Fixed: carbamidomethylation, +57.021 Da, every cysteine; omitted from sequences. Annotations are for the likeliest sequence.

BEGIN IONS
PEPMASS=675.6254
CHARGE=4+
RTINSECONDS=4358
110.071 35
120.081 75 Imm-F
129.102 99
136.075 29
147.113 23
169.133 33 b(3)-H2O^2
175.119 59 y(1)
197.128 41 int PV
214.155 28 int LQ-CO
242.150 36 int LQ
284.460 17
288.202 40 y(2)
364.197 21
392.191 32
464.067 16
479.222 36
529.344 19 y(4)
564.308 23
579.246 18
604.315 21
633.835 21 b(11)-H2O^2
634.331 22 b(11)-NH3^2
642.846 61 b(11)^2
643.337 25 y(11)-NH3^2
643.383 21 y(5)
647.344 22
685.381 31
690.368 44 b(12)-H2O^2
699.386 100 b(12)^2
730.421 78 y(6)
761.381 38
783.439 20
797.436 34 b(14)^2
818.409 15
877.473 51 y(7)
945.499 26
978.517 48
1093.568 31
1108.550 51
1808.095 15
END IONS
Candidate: KLLEGEEN(+0.98)RITIPVQTFSNLQIR (prob. 90%)
Elemental formula: C119H199N33O38; Monoisotopic mass: 2698.4654 Da; Organism: Homo sapiens; Observed mass: 2698.472 Da

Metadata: Biological source: Homo sapiens. Sample details: clinical group: histologically normal; time: adult; material: spinal cord; extract: SDS-PAGE gel protein fractionation; method: gel fractionation, LTQ Orbitrap Elite; fraction: 16. Protease: trypsin. Fragmentation technique: HCD.